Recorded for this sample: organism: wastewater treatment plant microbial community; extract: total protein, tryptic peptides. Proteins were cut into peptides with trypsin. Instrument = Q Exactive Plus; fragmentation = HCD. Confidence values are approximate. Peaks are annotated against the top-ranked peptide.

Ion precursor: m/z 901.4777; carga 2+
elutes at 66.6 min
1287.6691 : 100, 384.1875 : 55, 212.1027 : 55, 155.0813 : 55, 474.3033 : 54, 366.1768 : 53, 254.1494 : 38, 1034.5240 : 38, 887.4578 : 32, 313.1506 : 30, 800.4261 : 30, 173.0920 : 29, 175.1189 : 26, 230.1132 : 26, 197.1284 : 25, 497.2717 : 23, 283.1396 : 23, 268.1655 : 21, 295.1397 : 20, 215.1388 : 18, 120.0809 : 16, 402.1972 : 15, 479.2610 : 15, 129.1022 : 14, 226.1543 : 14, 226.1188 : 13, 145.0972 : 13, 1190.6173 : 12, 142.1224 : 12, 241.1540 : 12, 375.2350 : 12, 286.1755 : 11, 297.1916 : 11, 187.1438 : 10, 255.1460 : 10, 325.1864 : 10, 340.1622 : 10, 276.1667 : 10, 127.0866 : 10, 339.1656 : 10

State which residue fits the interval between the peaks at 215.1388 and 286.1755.
For a gap of 71.0367, the match is alanine (A), with residue mass 71.0371.

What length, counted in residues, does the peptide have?
Its length is 18 residues.

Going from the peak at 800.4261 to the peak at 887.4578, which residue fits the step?
That is a gap of 87.0317, so it matches serine (S) (residue mass 87.0320).

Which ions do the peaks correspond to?
120.0809 -> immonium F | 127.0866 -> internal PG-CO | 145.0972 -> internal TA-CO | 155.0813 -> internal PG | 173.0920 -> internal TA | 175.1189 -> y(1) | 187.1438 -> a(2) | 197.1284 -> b(2)-H2O | 212.1027 -> internal PN | 215.1388 -> b(2) | 226.1188 -> internal APG | 230.1132 -> internal TAG | 254.1494 -> internal PGV | 268.1655 -> b(3)-H2O | 276.1667 -> y(2) | 286.1755 -> b(3) | 325.1864 -> b(4)-H2O | 375.2350 -> y(3) | 474.3033 -> y(4) | 497.2717 -> b(6)-H2O | 800.4261 -> y(7) | 887.4578 -> y(8) | 1034.5240 -> y(9) | 1190.6173 -> y(11) | 1287.6691 -> y(12)

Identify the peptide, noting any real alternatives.
1) ITAGTAPGVFSPNDVVTR 0.99